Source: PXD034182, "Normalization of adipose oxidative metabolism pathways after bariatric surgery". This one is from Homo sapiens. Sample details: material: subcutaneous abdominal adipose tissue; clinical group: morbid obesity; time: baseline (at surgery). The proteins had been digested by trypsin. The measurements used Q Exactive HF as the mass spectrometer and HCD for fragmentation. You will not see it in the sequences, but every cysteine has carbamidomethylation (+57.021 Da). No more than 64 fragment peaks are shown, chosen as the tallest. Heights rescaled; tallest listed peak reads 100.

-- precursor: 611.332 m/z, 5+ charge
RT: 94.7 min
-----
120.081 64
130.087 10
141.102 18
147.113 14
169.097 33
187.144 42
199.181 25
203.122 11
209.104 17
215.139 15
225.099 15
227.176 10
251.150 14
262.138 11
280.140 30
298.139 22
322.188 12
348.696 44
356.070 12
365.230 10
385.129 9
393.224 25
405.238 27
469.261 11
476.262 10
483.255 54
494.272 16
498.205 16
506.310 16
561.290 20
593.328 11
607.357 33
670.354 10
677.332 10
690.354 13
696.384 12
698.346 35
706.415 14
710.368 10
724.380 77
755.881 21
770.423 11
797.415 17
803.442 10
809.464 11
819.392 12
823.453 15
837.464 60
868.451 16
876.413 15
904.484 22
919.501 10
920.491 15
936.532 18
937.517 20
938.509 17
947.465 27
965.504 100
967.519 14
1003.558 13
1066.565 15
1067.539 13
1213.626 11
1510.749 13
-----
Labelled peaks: 147.113: y1 +K | 262.138: y2 +D | 561.290: y5 +AS(fo)L | 698.346: y6 +H | 797.415: y7 +V | 868.451: y8 +A | 965.504: y9 +P | 483.255: y9^2 | 1213.626: y11 +FT | 1510.749: y14 +PAE | 755.881: y14^2 | 227.176: b2 +LL | 724.380: b6 | 837.464: b7 +L | 936.532: b8 +V | 130.087: y1-NH3 | 199.181: a2 | 696.384: a6 | 809.464: a7 | 141.102: int. PA-CO | 169.097: int. PA | 187.144: int. TL-CO | 209.104: int. AH | 215.139: int. TL | 225.099: int. SH | 251.150: int. HL | 280.140: int. AAH | 298.139: int. PAE | 322.188: int. AHL | 385.129: int. SHC | 393.224: int. LAAH | 476.262: int. PAVHA | 120.081: imm(F)
Match: LLSHCLLVTLAAHLPAEFTPAVHAS(fo)LDK
Assignment confidence: very likely, 85%
Alternative assignments: something unlisted (long shot, 15%)
Modifications: formylation on S25 | Formula: C139H222N36O39S | Intensity explained: 64% | Cleavages seen: 13 of 27 | Protein match: Hemoglobin subunit alpha (HBA1, P69905) | Organism: Homo sapiens